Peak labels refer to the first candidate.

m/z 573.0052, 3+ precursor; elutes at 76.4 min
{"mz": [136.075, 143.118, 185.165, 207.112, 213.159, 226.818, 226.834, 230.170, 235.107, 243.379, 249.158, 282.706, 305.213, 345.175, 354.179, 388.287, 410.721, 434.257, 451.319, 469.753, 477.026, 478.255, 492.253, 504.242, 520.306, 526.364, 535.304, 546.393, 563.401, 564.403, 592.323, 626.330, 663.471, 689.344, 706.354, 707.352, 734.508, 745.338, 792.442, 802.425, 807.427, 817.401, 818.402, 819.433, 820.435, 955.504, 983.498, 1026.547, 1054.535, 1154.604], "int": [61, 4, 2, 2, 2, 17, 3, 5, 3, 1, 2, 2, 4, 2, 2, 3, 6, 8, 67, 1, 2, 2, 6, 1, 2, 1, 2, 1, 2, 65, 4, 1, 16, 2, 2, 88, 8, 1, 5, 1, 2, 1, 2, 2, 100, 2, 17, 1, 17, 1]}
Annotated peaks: 451.319 = y1; 564.403 = y2; 282.706 = y2++; 663.471 = y3; 734.508 = y4; 434.257 = b1; 535.304 = b2; 592.323 = b3; 707.352 = b4; 820.435 = b5; 983.498 = b6; 1054.535 = b7; 546.393 = y2-H2O; 689.344 = b4-H2O; 802.425 = b5-H2O; 792.442 = a5; 955.504 = a6; 1026.547 = a7; 185.165 = internal VL-CO; 207.112 = internal YA-CO; 213.159 = internal VL; 235.107 = internal YA; 136.075 = imm Y; 305.213 = whole tag
Proposed peptides:
* [TMTpro]-Q[Deamidated]TGDLYAVLK[TMTpro] (confident)
Modifications: a TMTpro tag on the N-terminus, deamidation on Q1 and a TMTpro tag on K10 | Explained intensity: 87% | Backbone bonds with an ion: 9 of 9 | Order not fixed by the main ion series: none

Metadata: The protease here was trypsin. Tandem mass spectra were obtained on Orbitrap Fusion Lumos.